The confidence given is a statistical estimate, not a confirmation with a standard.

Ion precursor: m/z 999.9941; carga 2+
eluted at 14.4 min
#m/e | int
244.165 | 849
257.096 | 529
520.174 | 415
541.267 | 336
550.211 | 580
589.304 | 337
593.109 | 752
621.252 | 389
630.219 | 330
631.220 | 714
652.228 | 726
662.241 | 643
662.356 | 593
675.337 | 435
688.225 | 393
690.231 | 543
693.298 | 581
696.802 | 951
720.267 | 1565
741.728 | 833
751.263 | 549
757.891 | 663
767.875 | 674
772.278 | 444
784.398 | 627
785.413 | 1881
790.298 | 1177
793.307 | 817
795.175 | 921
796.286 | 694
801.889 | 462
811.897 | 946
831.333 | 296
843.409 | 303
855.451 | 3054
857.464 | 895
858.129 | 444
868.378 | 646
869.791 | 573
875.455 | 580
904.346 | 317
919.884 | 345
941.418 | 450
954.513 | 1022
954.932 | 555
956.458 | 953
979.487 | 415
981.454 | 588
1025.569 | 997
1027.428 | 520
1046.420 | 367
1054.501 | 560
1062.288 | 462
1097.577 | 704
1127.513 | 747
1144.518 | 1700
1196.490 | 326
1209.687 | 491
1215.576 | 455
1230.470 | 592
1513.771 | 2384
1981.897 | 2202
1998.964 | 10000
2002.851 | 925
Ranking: {"M(ox)DQEQAALAAVAPSPTSAPK": "90%"}
Mods: oxidation on M1 | Chemical formula: C84H139N23O31S | Matched intensity: 38% | Bonds covered: 7 of 19 | Measured neutral mass: 1997.974 Da
Annotation: [(244.165, "y2"), (520.174, "b4"), (630.219, "b5-H2O"), (772.278, "b7-H2O"), (790.298, "b7"), (855.451, "y9"), (954.513, "y10"), (1025.569, "y11"), (1127.513, "b11-NH3"), (1144.518, "b11"), (1209.687, "y13"), (1215.576, "b12"), (1998.964, "p")]

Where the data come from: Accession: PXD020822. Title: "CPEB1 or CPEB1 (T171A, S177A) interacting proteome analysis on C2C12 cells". Sample: Mus musculus. Experimental condition: strain: C2C12; material: myoblast cells; treatment: mVenus antibody immunoprecipitation; time: 48 hours after transfection; medium: DMEM with 10% fetal bovine serum. The enzyme used for digestion was trypsin. Run on timsTOF Pro.